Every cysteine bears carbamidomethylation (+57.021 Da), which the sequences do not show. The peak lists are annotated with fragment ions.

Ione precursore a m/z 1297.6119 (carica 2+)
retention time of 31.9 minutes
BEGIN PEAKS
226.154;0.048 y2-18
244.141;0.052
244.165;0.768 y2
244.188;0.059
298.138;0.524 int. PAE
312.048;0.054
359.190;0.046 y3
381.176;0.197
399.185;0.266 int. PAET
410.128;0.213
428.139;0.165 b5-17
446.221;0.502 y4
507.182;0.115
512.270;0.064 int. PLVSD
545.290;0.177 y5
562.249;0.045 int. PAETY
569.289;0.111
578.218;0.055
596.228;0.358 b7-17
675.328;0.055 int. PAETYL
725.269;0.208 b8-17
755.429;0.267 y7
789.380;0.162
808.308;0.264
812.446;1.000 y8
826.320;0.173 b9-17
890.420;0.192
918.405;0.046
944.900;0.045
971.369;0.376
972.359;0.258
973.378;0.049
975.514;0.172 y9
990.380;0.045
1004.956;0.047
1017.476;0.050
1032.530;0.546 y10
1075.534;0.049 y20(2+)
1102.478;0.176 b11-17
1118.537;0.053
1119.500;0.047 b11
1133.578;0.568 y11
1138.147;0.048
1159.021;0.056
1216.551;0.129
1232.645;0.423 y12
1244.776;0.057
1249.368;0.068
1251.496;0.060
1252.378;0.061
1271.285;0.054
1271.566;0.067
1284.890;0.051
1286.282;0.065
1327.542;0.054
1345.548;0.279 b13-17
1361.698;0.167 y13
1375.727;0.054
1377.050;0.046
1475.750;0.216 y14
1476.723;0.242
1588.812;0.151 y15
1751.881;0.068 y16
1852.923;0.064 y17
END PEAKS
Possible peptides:
1) QDGGSPAETYLNEVTGYGPLVSDPK (0.99)
Formula: C113H172N28O42
Backbone bonds with an ion: 16 of 24
Protein match: dTDP-glucose 4,6-dehydratase (CCNA_01439, A0A0H3C7C2)
Location: 26-50
Organism: Caulobacter vibrioides
Precursor neutral mass: 2593.209 Da
Termini: one end was not made by the enzyme
Order not shown by the fragments: Q1-S5, P6-E8, P19-L20, P24-K25

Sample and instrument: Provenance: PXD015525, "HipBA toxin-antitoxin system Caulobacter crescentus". The sample is from Caulobacter vibrioides NA1000. Recorded for this sample: strain: NA1000; material: cells; genotype: wild type; time: exponential phase; medium: PYE; extract: SCX fraction, IMAC phosphopeptide enrichment. Digest: trypsin. Note that the data were acquired on Q Exactive with HCD fragmentation.